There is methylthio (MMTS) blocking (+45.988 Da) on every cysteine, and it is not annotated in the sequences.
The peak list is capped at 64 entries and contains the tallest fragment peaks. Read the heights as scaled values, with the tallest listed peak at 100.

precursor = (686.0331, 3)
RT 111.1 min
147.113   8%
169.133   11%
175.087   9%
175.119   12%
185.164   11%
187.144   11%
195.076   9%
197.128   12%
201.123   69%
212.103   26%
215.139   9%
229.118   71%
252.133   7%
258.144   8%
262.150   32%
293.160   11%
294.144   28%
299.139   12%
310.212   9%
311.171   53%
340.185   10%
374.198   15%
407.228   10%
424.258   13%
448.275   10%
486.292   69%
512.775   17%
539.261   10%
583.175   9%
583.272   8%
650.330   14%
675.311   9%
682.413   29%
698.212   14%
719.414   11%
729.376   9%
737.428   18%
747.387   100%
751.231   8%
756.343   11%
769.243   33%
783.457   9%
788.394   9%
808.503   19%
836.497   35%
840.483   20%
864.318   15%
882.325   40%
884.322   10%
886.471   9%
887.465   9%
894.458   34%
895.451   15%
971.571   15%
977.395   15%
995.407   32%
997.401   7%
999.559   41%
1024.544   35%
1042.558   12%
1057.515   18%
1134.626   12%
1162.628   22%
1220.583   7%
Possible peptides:
  IPRPVSSVYYFPSDTSIK | fairly confident, 90%
PTMs: none; Formula: C96H146N22O28; Precursor mass error: +4.8 ppm; Backbone bonds with an ion: 8 of 17; Protein match: Protein AFG1 (AFG1, P32317); Protein positions: 280-297; Residues whose order the peaks leave open: I1-S7, S13-D14, T15-I17
Explained peaks: 147.113 = y1; 448.275 = y4; 650.330 = y6; 747.387 = y7; 374.198 = y7++; 894.458 = y8; 1057.515 = y9; 1220.583 = y10; 737.428 = b7; 836.497 = b8; 999.559 = b9; 1162.628 = b10; 729.376 = y7-H2O; 175.119 = b3-H2O++; 719.414 = b7-H2O; 808.503 = a8; 971.571 = a9; 1134.626 = a10

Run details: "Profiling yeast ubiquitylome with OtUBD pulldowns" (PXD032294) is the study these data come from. The sample comes from Saccharomyces cerevisiae. Proteins were proteolysed with trypsin. Instrument: Q Exactive.